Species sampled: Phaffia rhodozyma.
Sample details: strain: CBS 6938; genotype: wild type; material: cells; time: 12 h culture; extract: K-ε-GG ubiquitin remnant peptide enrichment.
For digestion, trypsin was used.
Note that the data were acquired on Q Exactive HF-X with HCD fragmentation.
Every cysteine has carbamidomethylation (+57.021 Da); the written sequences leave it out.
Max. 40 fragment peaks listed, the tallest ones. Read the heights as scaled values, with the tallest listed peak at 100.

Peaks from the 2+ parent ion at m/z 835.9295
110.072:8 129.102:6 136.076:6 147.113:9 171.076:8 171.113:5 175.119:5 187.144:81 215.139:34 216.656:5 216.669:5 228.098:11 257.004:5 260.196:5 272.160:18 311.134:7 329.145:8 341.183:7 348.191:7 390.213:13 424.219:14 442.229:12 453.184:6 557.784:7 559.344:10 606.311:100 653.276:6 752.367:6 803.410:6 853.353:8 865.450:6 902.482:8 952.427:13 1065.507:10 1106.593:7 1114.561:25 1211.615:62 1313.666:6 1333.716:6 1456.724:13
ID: TIGSTPPDVEDAEVIK
How sure: secure, 99%
Elemental formula: C72H119N17O28; Mass error: +2.0 ppm; Matched intensity: 71%; Observed mass: 1669.844 Da
Peak annotations: 606.311 = y11²⁺; 187.144 = a2; 1211.615 = y11; 215.139 = b2; 1114.561 = y10; 272.160 = b3; 1456.724 = y14; 442.229 = b5-H2O; 559.344 = y5; 147.113 = y1; 902.482 = y8; 341.183 = b4-H2O; 557.784 = y10²⁺; 803.410 = y7; 129.102 = y1-H2O; 653.276 = internal PPDVED; 171.113 = internal IG; 260.196 = y2